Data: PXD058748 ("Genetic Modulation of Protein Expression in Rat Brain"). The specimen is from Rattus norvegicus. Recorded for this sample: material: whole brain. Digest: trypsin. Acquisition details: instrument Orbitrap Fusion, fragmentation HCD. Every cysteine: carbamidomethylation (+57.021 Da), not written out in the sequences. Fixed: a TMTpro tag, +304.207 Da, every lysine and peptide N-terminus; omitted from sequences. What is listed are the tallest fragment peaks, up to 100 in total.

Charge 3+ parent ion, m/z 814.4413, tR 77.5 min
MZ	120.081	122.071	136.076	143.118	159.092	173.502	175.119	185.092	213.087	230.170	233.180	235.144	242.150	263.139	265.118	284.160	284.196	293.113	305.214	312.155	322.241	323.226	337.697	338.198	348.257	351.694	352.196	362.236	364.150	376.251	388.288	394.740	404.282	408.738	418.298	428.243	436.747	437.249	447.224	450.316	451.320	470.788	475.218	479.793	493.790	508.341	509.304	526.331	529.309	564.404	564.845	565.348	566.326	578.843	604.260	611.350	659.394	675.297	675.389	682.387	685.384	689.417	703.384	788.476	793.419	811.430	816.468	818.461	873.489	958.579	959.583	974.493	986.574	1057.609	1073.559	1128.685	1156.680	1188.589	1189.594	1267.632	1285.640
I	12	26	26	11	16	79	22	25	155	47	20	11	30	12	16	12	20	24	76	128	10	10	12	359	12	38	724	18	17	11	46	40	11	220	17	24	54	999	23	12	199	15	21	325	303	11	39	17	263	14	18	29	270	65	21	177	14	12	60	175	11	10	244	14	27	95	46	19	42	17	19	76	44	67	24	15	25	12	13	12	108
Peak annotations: 451.320 -> y(1), 611.350 -> y(2), 682.387 -> y(3), 811.430 -> y(4), 974.493 -> y(5), 1073.559 -> y(6), 1188.589 -> y(7), 1285.640 -> y(8), 362.236 -> b(1), 509.304 -> b(2), 566.326 -> b(3), 703.384 -> b(4), 352.196 -> b(4)++, 816.468 -> b(5), 408.738 -> b(5)++, 873.489 -> b(6), 437.249 -> b(6)++, 986.574 -> b(7), 493.790 -> b(7)++, 1057.609 -> b(8), 529.309 -> b(8)++, 1156.680 -> b(9), 578.843 -> b(9)++, 793.419 -> y(4)-H2O, 1267.632 -> y(8)-H2O, 428.243 -> b(6)-H2O++, 675.389 -> a(4), 788.476 -> a(5), 958.579 -> a(7), 1128.685 -> a(9), 185.092 -> PD-CO internal, 213.087 -> PD internal, 235.144 -> VY-CO internal, 242.150 -> GIA internal, 263.139 -> VY internal, 265.118 -> YE-CO internal, 284.196 -> IGI internal, 293.113 -> YE internal, 312.155 -> VPD internal, 364.150 -> YEA internal, 475.218 -> PDVY internal, 604.260 -> PDVYE internal, 675.297 -> PDVYEA internal, 120.081 -> imm. F, 136.076 -> imm. Y, 305.214 -> whole tag, 959.583 -> a(7) iso1, 1189.594 -> y(7) iso1
Putative IDs:
- GFGHIGIAVPDVYEACK (confidence 0.99)
Error: -2.0 ppm | Intensity explained: 79% | Bond coverage: 16 of 16 | Protein: Lactoylglutathione lyase (Glo1, Q6P7Q4) | Residues: 124-140 | Protein's organism: Rattus norvegicus | Neutral mass: 2440.302 Da